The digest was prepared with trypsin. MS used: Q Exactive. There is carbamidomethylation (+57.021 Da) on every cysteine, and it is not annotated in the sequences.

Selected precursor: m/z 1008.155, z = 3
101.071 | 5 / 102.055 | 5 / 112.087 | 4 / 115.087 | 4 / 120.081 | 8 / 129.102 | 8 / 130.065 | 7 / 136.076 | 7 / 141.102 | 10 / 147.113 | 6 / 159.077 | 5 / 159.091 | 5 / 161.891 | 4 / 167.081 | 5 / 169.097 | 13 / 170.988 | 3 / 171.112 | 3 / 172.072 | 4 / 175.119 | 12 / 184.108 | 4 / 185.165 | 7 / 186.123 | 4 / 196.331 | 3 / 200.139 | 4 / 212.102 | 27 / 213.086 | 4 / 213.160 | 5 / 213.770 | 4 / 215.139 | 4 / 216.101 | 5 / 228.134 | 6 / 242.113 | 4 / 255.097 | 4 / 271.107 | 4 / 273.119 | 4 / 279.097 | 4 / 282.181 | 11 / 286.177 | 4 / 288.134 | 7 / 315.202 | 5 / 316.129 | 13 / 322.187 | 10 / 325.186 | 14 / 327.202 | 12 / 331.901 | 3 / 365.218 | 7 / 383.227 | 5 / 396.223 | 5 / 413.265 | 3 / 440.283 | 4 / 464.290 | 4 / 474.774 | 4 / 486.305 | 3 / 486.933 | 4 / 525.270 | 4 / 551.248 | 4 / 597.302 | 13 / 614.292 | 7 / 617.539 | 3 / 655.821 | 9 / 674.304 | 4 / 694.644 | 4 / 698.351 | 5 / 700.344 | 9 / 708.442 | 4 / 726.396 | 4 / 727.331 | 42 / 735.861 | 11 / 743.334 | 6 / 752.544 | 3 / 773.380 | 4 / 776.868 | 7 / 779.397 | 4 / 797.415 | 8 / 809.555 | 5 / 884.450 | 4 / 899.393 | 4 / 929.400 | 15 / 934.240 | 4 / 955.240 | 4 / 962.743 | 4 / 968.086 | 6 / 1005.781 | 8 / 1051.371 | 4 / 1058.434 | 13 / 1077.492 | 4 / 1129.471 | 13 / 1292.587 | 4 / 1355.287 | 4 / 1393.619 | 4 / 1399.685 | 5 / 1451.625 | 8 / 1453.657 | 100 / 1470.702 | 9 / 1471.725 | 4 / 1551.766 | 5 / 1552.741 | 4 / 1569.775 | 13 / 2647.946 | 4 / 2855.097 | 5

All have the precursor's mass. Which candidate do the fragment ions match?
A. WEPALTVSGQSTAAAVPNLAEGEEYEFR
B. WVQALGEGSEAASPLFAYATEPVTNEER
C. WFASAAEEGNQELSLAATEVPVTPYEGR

A, which is WEPALTVSGQSTAAAVPNLAEGEEYEFR. b and y ions matched to peaks: 17 for A, 1 for B and 1 for C.

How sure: almost certain
Assignments: imm Q (101.07) | imm E (102.06) | imm R-NH3 (112.09) | imm F (120.08) | imm Y (136.08) | PA-CO internal (141.10) | imm W (159.09) | PA internal (169.10) | AV internal (171.11) | y1 (175.12) | PN-CO internal (184.11) | NL-CO internal (200.14) | PN internal (212.10) | LT internal (215.14) | NL internal (228.13) | SGQ internal (273.12) | PAL internal (282.18) | ALT internal (286.18) | a2 (288.13) | b2 (316.13) | y2 (322.19) | PNL internal (325.19) | PALT internal (383.23) | PNLA internal (396.22) | PNLAE internal (525.27) | b5 (597.30) | y4 (614.29) | b6 (698.35) | y12++ (727.33) | y5 (743.33) | y13++ (776.87) | b7 (797.42) | b8 (884.45) | y7 (929.40) | y8 (1058.43) | y9 (1129.47) | b14 (1399.69) | y12 (1453.66) | b16-H2O (1551.77) | b16 (1569.78)